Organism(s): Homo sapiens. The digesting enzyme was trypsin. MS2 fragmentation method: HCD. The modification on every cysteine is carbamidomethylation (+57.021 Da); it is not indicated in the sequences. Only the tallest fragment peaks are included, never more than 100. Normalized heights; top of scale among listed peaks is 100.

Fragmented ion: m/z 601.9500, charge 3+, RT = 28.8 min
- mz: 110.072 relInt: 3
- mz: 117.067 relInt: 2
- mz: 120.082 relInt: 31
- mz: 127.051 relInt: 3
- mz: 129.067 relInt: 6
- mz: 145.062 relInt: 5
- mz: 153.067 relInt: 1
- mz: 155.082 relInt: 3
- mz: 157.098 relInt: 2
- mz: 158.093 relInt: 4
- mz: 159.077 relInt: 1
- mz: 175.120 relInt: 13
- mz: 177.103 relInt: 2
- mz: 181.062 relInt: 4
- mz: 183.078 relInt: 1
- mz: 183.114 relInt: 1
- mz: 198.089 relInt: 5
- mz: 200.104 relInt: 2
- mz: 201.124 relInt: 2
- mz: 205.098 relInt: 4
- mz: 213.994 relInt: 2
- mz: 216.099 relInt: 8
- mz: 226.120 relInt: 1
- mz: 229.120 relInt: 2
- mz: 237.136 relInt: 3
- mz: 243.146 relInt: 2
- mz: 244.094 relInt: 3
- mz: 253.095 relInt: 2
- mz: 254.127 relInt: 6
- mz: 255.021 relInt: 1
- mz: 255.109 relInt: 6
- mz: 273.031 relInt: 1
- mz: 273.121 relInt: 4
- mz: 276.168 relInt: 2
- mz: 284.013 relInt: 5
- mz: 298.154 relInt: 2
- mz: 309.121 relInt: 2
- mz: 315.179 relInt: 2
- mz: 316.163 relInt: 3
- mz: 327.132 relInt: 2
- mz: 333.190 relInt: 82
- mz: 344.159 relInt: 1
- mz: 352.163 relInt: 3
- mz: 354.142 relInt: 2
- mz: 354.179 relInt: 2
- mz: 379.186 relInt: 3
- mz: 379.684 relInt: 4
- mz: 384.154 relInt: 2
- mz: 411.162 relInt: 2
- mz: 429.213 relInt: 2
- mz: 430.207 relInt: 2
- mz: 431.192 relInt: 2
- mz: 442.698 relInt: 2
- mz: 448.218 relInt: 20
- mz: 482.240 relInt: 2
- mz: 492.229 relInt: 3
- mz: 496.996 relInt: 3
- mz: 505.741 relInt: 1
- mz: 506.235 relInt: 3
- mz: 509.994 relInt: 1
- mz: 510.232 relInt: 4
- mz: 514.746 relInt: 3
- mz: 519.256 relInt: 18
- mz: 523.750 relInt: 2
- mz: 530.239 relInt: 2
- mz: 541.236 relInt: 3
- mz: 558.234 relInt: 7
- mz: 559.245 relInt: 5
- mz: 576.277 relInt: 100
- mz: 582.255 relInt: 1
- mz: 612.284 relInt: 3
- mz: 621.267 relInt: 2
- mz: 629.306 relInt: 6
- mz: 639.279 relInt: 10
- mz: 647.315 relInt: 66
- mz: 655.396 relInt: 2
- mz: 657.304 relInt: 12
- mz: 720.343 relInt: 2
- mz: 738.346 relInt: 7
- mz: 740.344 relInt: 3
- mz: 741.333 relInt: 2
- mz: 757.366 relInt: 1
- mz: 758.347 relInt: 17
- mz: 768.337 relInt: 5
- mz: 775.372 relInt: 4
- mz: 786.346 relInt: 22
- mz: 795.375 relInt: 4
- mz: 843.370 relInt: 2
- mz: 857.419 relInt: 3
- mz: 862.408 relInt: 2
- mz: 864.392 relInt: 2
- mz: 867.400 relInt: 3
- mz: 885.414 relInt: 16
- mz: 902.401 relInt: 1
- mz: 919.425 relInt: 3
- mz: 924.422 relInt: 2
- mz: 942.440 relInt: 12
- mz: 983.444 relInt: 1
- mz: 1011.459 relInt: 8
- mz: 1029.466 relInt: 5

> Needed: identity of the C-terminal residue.
Arginine, i.e. R.

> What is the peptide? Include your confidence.
FGTDHVEVGSQAGADGTR
P(correct): 99%

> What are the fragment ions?
y(1) at 175.12, y(2) at 276.17, y(3) at 333.19, y(4) at 448.22, y(5) at 519.26, y(6) at 576.28, y(7) at 647.32, y(8) at 775.37, y(9) at 862.41, y(10) at 919.43, b(2) at 205.10, b(5) at 558.23, b(6) at 657.30, b(7) at 786.35, b(8) at 885.41, b(9) at 942.44, b(10) at 1029.47, y(1)-NH3 at 158.09, y(3)-H2O at 315.18, y(3)-NH3 at 316.16, y(4)-H2O at 430.21, y(4)-NH3 at 431.19, y(4)-NH3++ at 216.10, y(6)-NH3 at 559.25, y(7)-H2O at 629.31, y(8)-H2O at 757.37, y(8)-NH3 at 758.35, y(8)-H2O++ at 379.19, y(10)-NH3 at 902.40, y(15)-NH3++ at 741.33, b(7)-H2O at 768.34, b(8)-H2O at 867.40, b(9)-H2O at 924.42, b(10)-H2O at 1011.46, b(10)-H2O++ at 506.24, a(2) at 177.10, a(5) at 530.24, a(8) at 857.42, int(GS-CO) at 117.07, int(GS-H2O) at 127.05, int(AG) at 129.07, int(GS) at 145.06, int(VG) at 157.10, int(GT) at 159.08, int(QA) at 200.10, int(VE-CO) at 201.12, int(VE) at 229.12, int(HV) at 237.14, int(GAD) at 244.09, int(DH) at 253.10, int(GSQ-H2O) at 255.11, int(GSQ) at 273.12, int(GSQA) at 344.16, int(DHV) at 352.16, int(TDH) at 354.14, int(GTDH) at 411.16, immonium H at 110.07, immonium F at 120.08

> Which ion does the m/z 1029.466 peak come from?
The annotation at m/z 1029.466 is b(10), which stands for the first 10 residues (FGTDHVEVGS), charge 1+.

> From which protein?
Oxidoreductase-like domain-containing protein 1 (OXLD1, Q5BKU9), residues 57 to 74.